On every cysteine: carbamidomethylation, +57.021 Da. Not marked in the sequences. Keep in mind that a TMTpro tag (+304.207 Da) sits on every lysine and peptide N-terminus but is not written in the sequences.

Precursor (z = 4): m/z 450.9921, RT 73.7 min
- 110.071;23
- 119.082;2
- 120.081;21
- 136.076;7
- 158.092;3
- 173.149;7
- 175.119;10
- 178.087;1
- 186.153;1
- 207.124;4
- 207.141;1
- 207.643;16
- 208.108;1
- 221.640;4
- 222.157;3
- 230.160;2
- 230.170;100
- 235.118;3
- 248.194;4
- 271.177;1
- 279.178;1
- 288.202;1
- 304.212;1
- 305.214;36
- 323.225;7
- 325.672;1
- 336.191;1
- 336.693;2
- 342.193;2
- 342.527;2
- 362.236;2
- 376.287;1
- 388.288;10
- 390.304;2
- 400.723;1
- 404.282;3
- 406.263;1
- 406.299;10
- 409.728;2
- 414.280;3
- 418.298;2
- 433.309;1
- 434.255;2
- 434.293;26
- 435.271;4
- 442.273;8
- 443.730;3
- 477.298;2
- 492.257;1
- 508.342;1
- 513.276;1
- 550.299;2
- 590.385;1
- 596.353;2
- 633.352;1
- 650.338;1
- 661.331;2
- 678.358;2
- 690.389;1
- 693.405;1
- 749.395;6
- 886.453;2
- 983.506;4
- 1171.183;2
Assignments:
y1	175.119
y2	288.202
y3	435.271
y4	550.299
y5	678.358
y6	749.395
y7	886.453
y7^2	443.730
y8	983.506
y8^2	492.257
b1	442.273
b1^2	221.640
b3	690.389
b4^2	409.728
y1-NH3	158.092
y2-NH3	271.177
y5-NH3	661.331
b3-H2O^2	336.693
b4-H2O^2	400.723
a1	414.280
immonium H	110.071
immonium F	120.081
tag ion	305.214
Candidates:
  HFTQPHAQDFLR, high
Modified residues: only the fixed ones
Theoretical neutral mass: 1799.9392 Da
Bonds covered: 10 of 11

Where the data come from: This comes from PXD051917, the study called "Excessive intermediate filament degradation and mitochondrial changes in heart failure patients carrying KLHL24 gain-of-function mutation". Origin (species): Homo sapiens. Proteins were cut into peptides with trypsin. Mass spectrometer Orbitrap Exploris 480, fragmentation HCD.